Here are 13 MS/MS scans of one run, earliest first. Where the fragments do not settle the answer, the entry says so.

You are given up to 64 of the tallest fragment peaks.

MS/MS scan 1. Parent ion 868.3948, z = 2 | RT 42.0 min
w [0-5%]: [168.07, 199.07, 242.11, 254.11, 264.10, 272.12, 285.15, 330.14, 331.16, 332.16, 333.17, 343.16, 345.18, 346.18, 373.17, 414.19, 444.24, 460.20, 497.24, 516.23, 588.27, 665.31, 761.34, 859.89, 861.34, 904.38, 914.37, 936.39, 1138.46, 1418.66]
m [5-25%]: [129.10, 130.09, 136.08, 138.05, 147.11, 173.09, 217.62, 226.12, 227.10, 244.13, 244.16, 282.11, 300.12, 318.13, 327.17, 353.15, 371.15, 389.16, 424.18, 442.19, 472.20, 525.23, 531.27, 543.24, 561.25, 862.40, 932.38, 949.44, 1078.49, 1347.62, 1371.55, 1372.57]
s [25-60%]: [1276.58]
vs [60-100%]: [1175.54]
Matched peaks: 199.07 is b2-H2O | 327.17 is b3-H2O | 345.18 is b3 | 371.15 is int(DTPG) | 442.19 is b4-H2O | 460.20 is b4 | 543.24 is b5-H2O | 561.25 is b5 | 588.27 is y11++ | 859.89 is precursor-NH3++ | 1078.49 is y10 | 1175.54 is y11 | 1276.58 is y12
Putative peptide: TDKDTPGITGSSC[+57.0215]P[+15.9949]QR
Chance of being right: 0.20
Lower-ranked matches: TDKDTP[+15.9949]GITGSSC[+57.0215]PQR (0.15)
The fragments leave the site open.

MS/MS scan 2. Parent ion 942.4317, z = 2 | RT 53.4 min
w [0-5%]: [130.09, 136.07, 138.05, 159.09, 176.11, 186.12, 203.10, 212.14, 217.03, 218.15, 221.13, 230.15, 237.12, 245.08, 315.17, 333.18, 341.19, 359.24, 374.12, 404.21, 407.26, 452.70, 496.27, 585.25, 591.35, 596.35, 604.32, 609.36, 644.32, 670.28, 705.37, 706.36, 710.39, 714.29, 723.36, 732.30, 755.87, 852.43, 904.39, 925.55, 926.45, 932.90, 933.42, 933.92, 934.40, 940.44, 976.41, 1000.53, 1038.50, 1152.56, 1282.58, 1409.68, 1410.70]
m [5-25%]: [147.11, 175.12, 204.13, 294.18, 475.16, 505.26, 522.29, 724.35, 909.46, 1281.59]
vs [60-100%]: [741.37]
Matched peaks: 130.09 is y1-NH3 | 147.11 is y1 | 186.12 is y2-H2O | 204.13 is y2 | 245.08 is b2 | 315.17 is y3-H2O | 333.18 is y3 | 374.12 is b3 | 404.21 is y4 | 475.16 is b4 | 505.26 is y5 | 585.25 is b5-H2O | 604.32 is y6 | 705.37 is y7 | 714.29 is b6-H2O | 732.30 is b6 | 755.87 is y14++ | 852.43 is y8 | 909.46 is y9 | 933.42 is precursor-H2O++ | 933.92 is precursor-NH3++ | 1038.50 is y10 | 1152.56 is y11 | 1281.59 is y12 | 1409.68 is y13
Putative peptide: [+27.9949]-SEETKENEGFTVTAEGK
Chance of being right: 0.85
Lower-ranked matches: none in contention

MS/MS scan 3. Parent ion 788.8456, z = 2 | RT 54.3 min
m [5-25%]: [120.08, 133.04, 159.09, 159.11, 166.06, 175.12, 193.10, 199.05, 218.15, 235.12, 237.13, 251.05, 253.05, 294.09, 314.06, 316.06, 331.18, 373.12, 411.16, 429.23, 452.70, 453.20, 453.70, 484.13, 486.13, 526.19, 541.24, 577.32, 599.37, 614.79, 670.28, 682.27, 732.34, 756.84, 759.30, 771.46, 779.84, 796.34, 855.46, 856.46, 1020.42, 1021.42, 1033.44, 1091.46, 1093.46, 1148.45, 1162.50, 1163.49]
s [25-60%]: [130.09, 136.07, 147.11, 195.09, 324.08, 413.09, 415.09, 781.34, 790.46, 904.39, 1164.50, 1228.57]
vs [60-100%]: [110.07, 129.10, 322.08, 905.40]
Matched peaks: 110.07 is imm. H | 129.10 is y1-H2O | 130.09 is y1-NH3 | 147.11 is y1 | 159.09 is imm. W | 195.09 is b2 | 331.18 is y2-H2O | 411.16 is b4 | 526.19 is b5 | 682.27 is b7 | 756.84 is precursor-CH4SO++ | 779.84 is precursor-H2O++ | 781.34 is b8 | 796.34 is y5 | 1164.50 is b11-CH4SO
Putative peptide: HGTDDGVVWM[+15.9949]NW[+15.9949]K
Chance of being right: 0.60
Lower-ranked matches: HGTDDGVVW[+15.9949]M[+15.9949]NWK (0.10)
The fragments leave the site open.

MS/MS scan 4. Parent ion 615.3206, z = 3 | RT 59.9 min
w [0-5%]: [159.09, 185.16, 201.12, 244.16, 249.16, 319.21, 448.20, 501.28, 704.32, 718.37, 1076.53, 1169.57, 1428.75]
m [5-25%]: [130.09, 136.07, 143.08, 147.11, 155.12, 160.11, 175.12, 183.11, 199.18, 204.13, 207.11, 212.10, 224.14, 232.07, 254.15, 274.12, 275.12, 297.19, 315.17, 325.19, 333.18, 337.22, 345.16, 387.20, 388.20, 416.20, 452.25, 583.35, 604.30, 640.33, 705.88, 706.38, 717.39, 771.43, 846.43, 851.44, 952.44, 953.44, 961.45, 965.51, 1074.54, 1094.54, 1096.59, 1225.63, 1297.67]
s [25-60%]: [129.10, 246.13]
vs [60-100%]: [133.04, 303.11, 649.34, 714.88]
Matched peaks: 129.10 is y1-H2O | 130.09 is y1-NH3 | 133.04 is imm. C(cam) | 143.08 is b2 | 147.11 is y1 | 204.13 is y2 | 232.07 is int(AC[+57.0215]) | 246.13 is int(C[+57.0215]L-CO) | 274.12 is int(C[+57.0215]L) | 275.12 is a3 | 303.11 is b3 | 315.17 is y3-H2O | 333.18 is y3 | 345.16 is int(AC[+57.0215]L) | 387.20 is int(C[+57.0215]LL) | 388.20 is a4 | 416.20 is b4 | 448.20 is y4 | 604.30 is y5 | 649.34 is y11-H2O++ | 705.88 is y12-H2O++ | 706.38 is y12-NH3++ | 714.88 is y12++ | 717.39 is y6 | 771.43 is y13++ | 846.43 is y7 | 851.44 is y14++ | 961.45 is y8 | 1074.54 is y9 | 1297.67 is y11-H2O | 1428.75 is y12
Putative peptide: AAC[+57.0215]LLP[+15.9949]KLDELRDEGK
Chance of being right: 0.75
Lower-ranked matches: none in contention

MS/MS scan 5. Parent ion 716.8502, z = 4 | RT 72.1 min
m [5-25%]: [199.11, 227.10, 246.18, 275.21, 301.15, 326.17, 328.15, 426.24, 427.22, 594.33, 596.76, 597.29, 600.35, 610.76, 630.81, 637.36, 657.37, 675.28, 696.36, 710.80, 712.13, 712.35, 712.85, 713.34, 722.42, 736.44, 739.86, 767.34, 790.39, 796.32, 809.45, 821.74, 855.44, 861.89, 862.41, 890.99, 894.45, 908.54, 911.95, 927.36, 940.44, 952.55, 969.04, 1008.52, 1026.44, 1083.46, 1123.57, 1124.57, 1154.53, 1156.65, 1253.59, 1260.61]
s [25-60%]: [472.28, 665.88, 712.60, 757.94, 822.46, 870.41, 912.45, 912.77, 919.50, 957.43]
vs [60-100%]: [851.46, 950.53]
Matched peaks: 301.15 is b3 | 610.76 is b11++ | 657.37 is y5-NH3 | 675.28 is b12++ | 710.80 is b13++ | 712.35 is precursor-H2O++++ | 712.60 is precursor-NH3++++ | 712.85 is precursor-NH3++++ isotope | 767.34 is b14++ | 796.32 is b7 | 821.74 is y21+++ | 855.44 is y22+++ | 912.77 is y24+++ | 927.36 is b8 | 1026.44 is b9 | 1083.46 is b10
Putative peptide: KGDTFSC[+57.0215]MVGHEALPLAFTQK[+42.0106]TIDR
Chance of being right: 0.30
Lower-ranked matches: none in contention

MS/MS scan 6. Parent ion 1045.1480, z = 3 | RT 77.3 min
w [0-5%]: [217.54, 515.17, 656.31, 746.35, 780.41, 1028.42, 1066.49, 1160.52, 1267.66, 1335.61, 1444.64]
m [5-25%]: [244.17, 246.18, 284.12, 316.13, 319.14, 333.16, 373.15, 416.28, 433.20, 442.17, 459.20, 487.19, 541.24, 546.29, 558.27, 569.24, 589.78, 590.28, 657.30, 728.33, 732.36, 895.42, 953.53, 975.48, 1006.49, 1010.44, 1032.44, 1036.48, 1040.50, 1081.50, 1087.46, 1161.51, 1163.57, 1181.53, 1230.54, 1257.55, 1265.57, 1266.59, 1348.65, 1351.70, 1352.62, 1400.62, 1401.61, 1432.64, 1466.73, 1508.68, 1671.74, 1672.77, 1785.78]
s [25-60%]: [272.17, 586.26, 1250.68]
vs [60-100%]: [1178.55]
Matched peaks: 284.12 is int(PGE) | 316.13 is b3-NH3 | 319.14 is int(FGN) | 333.16 is b3 | 373.15 is b4-NH3 | 433.20 is y4 | 487.19 is b5-NH3 | 541.24 is y9++ | 546.29 is y5 | 586.26 is b6-NH3 | 589.78 is y10++ | 656.31 is b7-H2O | 657.30 is b7-NH3 | 732.36 is y6 | 746.35 is int(PGEYWL) | 895.42 is y7 | 1081.50 is y9 | 1160.52 is y10-H2O | 1161.51 is y10-NH3 | 1178.55 is y10 | 1230.54 is y21++ | 1257.55 is y22-NH3++ | 1348.65 is y12 | 1444.64 is b14-H2O | 1508.68 is y13 | 1671.74 is y14 | 1785.78 is b16
Putative peptide: QGFGNVATNTDGK[+58.0055]NYC[+57.0215]GLPGEYWLGNDK
Chance of being right: 0.35
Lower-ranked matches: none in contention

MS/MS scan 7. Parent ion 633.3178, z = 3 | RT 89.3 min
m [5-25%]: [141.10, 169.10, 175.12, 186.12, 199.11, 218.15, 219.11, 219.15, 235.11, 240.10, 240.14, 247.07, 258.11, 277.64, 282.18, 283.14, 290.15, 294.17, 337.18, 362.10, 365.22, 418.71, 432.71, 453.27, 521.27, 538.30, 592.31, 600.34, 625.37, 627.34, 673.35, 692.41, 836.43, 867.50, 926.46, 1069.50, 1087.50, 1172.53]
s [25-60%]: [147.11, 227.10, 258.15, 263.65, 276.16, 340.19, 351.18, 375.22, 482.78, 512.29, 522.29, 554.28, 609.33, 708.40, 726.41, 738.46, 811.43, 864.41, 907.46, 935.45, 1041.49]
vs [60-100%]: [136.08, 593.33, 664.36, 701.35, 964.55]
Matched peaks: 147.11 is y1 | 240.10 is b2-H2O | 258.11 is b2 | 258.15 is y2-H2O | 276.16 is y2 | 290.15 is int(FAA) | 362.10 is int(MDD) | 375.22 is y3 | 522.29 is y4 | 538.30 is b4-H2O | 593.33 is y5 | 609.33 is b5-H2O | 627.34 is b5 | 664.36 is y6 | 708.40 is b6-H2O | 726.41 is b6 | 811.43 is y7 | 926.46 is y8 | 1041.49 is y9 | 1069.50 is b9-H2O | 1087.50 is b9 | 1172.53 is y10
Putative peptide: EQLK[+57.0215]AVMDDFAAFVEK
Chance of being right: 0.75
Lower-ranked matches: none in contention

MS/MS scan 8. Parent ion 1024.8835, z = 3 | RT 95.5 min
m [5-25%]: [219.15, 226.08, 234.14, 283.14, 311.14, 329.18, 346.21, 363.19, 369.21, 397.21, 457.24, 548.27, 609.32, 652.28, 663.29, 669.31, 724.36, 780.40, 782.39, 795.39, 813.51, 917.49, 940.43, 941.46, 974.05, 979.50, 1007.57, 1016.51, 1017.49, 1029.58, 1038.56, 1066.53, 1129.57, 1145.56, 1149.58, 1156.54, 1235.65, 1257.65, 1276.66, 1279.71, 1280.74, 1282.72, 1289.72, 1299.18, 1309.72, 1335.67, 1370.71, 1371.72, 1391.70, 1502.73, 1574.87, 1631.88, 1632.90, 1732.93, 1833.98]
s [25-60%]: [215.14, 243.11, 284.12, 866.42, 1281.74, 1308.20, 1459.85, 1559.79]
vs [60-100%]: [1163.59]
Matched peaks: no assignments
Putative peptide: no reliable match

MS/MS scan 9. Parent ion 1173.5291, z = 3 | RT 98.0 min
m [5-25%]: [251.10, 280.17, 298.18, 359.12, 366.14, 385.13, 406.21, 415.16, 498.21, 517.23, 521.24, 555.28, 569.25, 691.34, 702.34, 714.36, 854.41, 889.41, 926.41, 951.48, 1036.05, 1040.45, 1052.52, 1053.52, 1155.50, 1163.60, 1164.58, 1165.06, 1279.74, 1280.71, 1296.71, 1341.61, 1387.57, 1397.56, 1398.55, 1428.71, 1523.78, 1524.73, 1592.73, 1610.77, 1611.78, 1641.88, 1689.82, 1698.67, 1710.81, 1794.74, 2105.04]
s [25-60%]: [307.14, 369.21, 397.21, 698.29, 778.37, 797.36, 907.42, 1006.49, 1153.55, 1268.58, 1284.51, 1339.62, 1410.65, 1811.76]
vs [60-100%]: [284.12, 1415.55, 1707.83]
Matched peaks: 280.17 is int(LPS-H2O) | 284.12 is int(PAD) | 298.18 is int(LPS) | 307.14 is y2 | 359.12 is int(END) | 369.21 is int(PSLA) | 385.13 is b3 | 397.21 is int(PADL) | 406.21 is y3 | 415.16 is int(MPAD) | 498.21 is b4 | 521.24 is y4 | 555.28 is int(PSLAAD) | 569.25 is b5 | 691.34 is y5 | 698.29 is b6 | 778.37 is y6 | 797.36 is b7 | 854.41 is y15++ | 889.41 is y7-H2O | 907.42 is y7 | 926.41 is b8 | 1006.49 is y8 | 1040.45 is b9 | 1052.52 is y19++ | 1153.55 is y9 | 1268.58 is y10 | 1284.51 is b11 | 1339.62 is y11 | 1410.65 is y12 | 1415.55 is b12 | 1610.77 is y14 | 1611.78 is y14 isotope | 1689.82 is y15-H2O | 1698.67 is b15 | 1707.83 is y15 | 1794.74 is b16-NH3 | 1811.76 is b16
Putative peptide: SHC[+57.0215]IAEVENDEMPADLPSLAADFVESK[+42.0106]DVC[+57.0215]K
Chance of being right: 0.90
Lower-ranked matches: none in contention

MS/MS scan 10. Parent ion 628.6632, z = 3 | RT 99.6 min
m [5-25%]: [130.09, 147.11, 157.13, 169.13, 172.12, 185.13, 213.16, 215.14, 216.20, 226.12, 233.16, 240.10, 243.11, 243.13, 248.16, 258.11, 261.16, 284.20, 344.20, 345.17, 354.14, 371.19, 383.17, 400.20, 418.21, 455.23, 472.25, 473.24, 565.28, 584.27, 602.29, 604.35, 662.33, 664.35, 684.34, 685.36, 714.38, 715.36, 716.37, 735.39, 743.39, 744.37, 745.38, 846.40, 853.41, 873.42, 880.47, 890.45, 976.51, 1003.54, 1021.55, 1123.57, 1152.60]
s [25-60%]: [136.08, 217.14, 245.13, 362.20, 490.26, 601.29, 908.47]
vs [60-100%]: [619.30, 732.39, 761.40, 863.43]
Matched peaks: 130.09 is y1-NH3 | 147.11 is y1 | 215.14 is int(IE-CO) | 233.16 is int(FL-CO) | 240.10 is int(EQ-H2O) | 243.11 is int(QN) | 243.13 is int(IE) | 245.13 is int(PF) | 248.16 is y2 | 258.11 is int(EQ) | 261.16 is int(FL) | 344.20 is y3-H2O | 345.17 is y3-NH3 | 362.20 is y3 | 371.19 is int(IEQ) | 400.20 is b3-H2O | 418.21 is b3 | 472.25 is y4-H2O | 473.24 is y4-NH3 | 490.26 is y4 | 601.29 is y5-H2O | 604.35 is int(PFVFL) | 619.30 is y5 | 662.33 is b5 | 685.36 is y11++ | 714.38 is y6-H2O | 715.36 is y6-NH3 | 732.39 is y6 | 735.39 is int(PFVFLM) | 743.39 is b6-H2O | 744.37 is b6-NH3 | 761.40 is b6 | 846.40 is y7-NH3 | 863.43 is y7 | 880.47 is a7 | 890.45 is b7-H2O | 908.47 is b7 | 976.51 is y8 | 1003.54 is b8-H2O | 1021.55 is b8 | 1123.57 is y9 | 1152.60 is b9
Putative peptide: [+27.9949]-FNKPFVFLMIEQNTK
Chance of being right: 0.80
Lower-ranked matches: none in contention

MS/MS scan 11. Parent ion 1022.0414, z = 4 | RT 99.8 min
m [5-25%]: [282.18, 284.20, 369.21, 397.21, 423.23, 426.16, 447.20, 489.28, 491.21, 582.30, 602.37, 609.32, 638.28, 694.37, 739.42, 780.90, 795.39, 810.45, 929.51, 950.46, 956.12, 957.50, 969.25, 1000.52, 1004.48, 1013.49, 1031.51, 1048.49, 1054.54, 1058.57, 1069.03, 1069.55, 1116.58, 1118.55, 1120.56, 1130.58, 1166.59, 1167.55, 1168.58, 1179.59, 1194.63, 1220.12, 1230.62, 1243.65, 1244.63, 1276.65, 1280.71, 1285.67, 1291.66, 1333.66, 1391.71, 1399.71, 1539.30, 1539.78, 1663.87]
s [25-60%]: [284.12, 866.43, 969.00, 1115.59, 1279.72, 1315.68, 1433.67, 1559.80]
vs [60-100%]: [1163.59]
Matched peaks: 489.28 is y4 | 602.37 is y5 | 739.42 is y6 | 810.45 is y7 | 1000.52 is y18++ | 1058.57 is y9 | 1069.03 is y19++ | 1115.59 is y10 | 1244.63 is y11 | 1276.65 is b24-NH3++ | 1315.68 is y12 | 1539.30 is y28++
Putative peptide: VLPAGLFAHTPC[+57.0215]LVGLSLTHNQLETVAEGTFAHLSNLR at M+1
Chance of being right: 0.35
Lower-ranked matches: VLPAGLFAHTPC[+57.0215]LVGLSLTHN[+0.9840]QLETVAEGTFAHLSNLR (0.20); VLPAGLFAHTPC[+57.0215]LVGLSLTHNQ[+0.9840]LETVAEGTFAHLSNLR (0.05)

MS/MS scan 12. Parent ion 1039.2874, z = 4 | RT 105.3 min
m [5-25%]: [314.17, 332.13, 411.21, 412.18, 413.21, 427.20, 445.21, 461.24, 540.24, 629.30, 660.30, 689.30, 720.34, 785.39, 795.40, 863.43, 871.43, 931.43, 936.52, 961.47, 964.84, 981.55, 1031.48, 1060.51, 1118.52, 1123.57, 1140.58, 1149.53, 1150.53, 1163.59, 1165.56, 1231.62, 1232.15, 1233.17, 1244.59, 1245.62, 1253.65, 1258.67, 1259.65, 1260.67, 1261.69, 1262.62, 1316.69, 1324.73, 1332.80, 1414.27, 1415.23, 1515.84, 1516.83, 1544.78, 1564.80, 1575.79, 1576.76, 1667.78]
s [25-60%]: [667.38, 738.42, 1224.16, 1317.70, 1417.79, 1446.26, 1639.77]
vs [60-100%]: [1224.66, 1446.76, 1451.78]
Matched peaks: 314.17 is int(LEA) | 332.13 is int(PM[+15.9949]S) | 412.18 is b5-H2O | 445.21 is int(IPM[+15.9949]S) | 540.24 is b7-H2O | 689.30 is b8 | 863.43 is y7 | 931.43 is b10-H2O | 964.84 is y24+++ | 1123.57 is y9 | 1149.53 is b12 | 1150.53 is b12 isotope | 1224.66 is y20++ | 1244.59 is b13-H2O | 1262.62 is b13 | 1324.73 is y22++ | 1446.76 is y24++
Putative peptide: GTEAAGAMFLEAIPM[+15.9949]SIPPEVK[+42.0470]FNKPFVFLMIEQNTK
Chance of being right: 0.15
Lower-ranked matches: GTEAAGAMFLEAIPM[+15.9949]SIPPEVKFNK[+42.0470]PFVFLMIEQNTK (0.15)
The fragments leave the site open.

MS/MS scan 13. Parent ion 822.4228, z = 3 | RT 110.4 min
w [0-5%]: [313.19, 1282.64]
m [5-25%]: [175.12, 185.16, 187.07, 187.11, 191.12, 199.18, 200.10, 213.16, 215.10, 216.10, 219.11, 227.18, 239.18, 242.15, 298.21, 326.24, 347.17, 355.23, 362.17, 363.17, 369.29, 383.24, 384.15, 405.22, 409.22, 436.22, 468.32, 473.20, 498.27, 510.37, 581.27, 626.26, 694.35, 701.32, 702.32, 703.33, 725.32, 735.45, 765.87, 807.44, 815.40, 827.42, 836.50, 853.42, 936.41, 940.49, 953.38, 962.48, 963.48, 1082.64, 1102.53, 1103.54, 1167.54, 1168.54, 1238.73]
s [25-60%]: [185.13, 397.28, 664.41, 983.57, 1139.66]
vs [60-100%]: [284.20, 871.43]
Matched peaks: 175.12 is y1 | 199.18 is a2 | 227.18 is b2 | 326.24 is b3 | 405.22 is y7++ | 765.87 is y13++ | 815.40 is y14++ | 827.42 is b15++
Putative peptide: LIVYVMGGVAM[+15.9949]SEMRAAYEVTR at M+3
Chance of being right: 0.20
Lower-ranked matches: LIVYVMGGVAMSEM[+15.9949]RAAYEVTR at M+3 (0.15)
The fragments leave the site open.

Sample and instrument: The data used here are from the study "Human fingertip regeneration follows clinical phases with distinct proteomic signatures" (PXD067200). Sample origin: Homo sapiens. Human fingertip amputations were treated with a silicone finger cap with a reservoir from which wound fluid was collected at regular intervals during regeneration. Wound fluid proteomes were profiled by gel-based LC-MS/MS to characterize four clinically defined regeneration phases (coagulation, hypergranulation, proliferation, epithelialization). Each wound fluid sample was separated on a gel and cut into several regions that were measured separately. Sample details: material: wound fluid; clinical group: fingertip amputation wound; treatment: silicone finger cap. Enzyme: trypsin. Mass spectrometer: Q Exactive HF.